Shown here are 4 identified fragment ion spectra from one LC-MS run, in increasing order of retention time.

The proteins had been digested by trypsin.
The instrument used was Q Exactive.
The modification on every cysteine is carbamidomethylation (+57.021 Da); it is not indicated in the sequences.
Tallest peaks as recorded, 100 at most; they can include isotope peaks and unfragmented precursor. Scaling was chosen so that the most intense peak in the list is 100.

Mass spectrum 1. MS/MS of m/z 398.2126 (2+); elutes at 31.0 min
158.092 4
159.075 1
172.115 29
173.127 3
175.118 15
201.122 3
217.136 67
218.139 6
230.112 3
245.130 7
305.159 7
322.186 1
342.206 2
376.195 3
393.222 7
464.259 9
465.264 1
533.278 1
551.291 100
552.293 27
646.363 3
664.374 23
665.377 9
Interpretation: MLSAAFR, fairly confident, 95%
Modifications: none | Matched intensity: 91% | Residues whose order the peaks leave open: none
Fragment ions:
y1-NH3: 158.092
int. SA: 159.075
int. LS-CO: 173.127
y1: 175.118
int. LS: 201.122
a2: 217.136
a2 M+1: 218.139
int. SAA: 230.112
b2: 245.130
y2-NH3: 305.159
y2: 322.186
y3-NH3: 376.195
y3: 393.222
y4: 464.259
y4 M+1: 465.264
y5-H2O: 533.278
y5: 551.291
y5 M+1: 552.293
y6-H2O: 646.363
y6: 664.374
y6 M+1: 665.377

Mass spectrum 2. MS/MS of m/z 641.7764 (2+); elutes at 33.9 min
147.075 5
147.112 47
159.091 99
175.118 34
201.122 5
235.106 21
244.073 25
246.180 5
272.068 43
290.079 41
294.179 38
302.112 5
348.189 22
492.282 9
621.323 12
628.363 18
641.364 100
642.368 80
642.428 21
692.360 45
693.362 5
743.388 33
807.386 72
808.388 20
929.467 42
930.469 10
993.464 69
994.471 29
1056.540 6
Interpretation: ECWDAEM(+15.99)VVK, confident, 99%
Modifications: oxidation on M7 | Matched intensity: 63% | Residues whose order the peaks leave open: E1-C2, M7-V8
Fragment ions:
y1: 147.112
imm(W): 159.091
y2: 246.180
b2-H2O: 272.068
b2: 290.079
int. WD: 302.112
y4: 492.282
y5: 621.323
y6-CH4SO: 628.363
y6: 692.360
y6 M+1: 693.362
y7-CH4SO: 743.388
y7: 807.386
y7 M+1: 808.388
y8-CH4SO: 929.467
y8-CH4SO M+1: 930.469
y8: 993.464
y8 M+1: 994.471

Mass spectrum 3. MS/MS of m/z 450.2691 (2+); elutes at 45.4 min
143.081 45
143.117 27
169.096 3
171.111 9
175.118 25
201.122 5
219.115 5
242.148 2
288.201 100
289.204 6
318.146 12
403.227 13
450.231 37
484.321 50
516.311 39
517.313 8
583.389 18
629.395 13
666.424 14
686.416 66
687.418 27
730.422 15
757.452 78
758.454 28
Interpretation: AAAGLLDLR, confident, 99%
Modifications: none | Matched intensity: 75% | Residues whose order the peaks leave open: none
Fragment ions:
b2: 143.081
int. GL-CO: 143.117
int. GL: 171.111
y1: 175.118
int. AGL: 242.148
y2: 288.201
y2 M+1: 289.204
y3: 403.227
y4: 516.311
y4 M+1: 517.313
y5: 629.395
y6: 686.416
y6 M+1: 687.418
y7: 757.452
y7 M+1: 758.454

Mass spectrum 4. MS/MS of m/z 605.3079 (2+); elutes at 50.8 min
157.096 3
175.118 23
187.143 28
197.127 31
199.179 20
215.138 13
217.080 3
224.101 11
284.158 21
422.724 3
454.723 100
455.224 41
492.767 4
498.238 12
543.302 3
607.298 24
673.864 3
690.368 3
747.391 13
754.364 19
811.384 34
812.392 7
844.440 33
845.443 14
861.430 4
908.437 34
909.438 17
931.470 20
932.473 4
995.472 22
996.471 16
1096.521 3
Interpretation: ITSPGFWM(+15.99)VR, confident, 98%
Modifications: oxidation on M8 | Matched intensity: 92% | Residues whose order the peaks leave open: W7-V9
Fragment ions:
y1: 175.118
a2: 187.143
b2-H2O: 197.127
b2: 215.138
b3-H2O: 284.158
y7-CH4SO 2+: 422.724
y7 2+: 454.723
y7 2+ M+1: 455.224
y8 2+: 498.238
y4-CH4SO: 543.302
y4: 607.298
y5-CH4SO: 690.368
y6-CH4SO: 747.391
y5: 754.364
y6: 811.384
y6 M+1: 812.392
y7-CH4SO: 844.440
y7-CH4SO M+1: 845.443
y7: 908.437
y7 M+1: 909.438
y8-CH4SO: 931.470
y8-CH4SO M+1: 932.473
y8: 995.472
y8 M+1: 996.471
y9: 1096.521